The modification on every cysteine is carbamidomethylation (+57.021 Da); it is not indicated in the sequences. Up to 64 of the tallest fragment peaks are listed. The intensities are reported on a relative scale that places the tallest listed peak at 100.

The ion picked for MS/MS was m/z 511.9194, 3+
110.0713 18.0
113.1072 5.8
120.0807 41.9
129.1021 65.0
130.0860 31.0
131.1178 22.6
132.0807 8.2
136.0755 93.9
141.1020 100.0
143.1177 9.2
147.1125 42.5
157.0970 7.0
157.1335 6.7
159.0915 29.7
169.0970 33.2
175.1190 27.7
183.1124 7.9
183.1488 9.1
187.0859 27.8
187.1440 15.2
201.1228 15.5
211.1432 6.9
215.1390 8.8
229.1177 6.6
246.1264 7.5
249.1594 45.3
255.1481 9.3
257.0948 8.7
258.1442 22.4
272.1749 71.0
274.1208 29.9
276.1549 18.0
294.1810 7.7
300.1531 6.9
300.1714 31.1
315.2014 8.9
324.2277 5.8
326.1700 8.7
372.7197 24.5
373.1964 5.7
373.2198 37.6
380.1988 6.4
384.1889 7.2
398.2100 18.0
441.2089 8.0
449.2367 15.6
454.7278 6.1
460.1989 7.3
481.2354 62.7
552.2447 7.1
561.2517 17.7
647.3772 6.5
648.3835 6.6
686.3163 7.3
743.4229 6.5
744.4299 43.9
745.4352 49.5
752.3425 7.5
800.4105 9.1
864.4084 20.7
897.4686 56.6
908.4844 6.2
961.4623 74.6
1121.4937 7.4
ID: LWICPPTKM(+15.99)DEK - 0.99
Molecular formula: C68H108N16O20S2; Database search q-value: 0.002; Order not shown by the fragments: L1-W2, P6-D10
Assigned peaks:
m/z 129.1021: y1-H2O+
m/z 130.0860: y1-NH3+
m/z 147.1125: y1+
m/z 159.0915: Imm-W
m/z 258.1442: y2-H2O+
m/z 272.1749: a2+
m/z 276.1549: y2+
m/z 300.1714: b2+
m/z 449.2367: y8-CH4SO++
m/z 460.1989: internal WIC
m/z 481.2354: y8++
m/z 552.2447: y9-H2O++
m/z 561.2517: y9++
m/z 686.3163: internal PPTKM(+15.99)D
m/z 800.4105: y7-CH4SO+
m/z 864.4084: y7+
m/z 897.4686: y8-CH4SO+
m/z 961.4623: y8+
m/z 1121.4937: y9+

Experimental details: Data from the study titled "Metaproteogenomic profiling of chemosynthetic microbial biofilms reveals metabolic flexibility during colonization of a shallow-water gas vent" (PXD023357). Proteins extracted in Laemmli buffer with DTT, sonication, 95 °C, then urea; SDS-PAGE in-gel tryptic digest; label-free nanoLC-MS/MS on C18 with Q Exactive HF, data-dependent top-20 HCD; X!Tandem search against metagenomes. Conditions of this sample: organism: microbial mat metagenome (Epsilon- and Gammaproteobacteria); material: filamentous microbial biofilm; setting: shallow-water marine gas vent, about 3 m depth; extract: total protein, Laemmli buffer and urea, in-gel trypsin digest; method: label-free nanoLC-MS/MS, C18, Q Exactive HF, data-dependent acquisition. Cleavage enzyme: trypsin.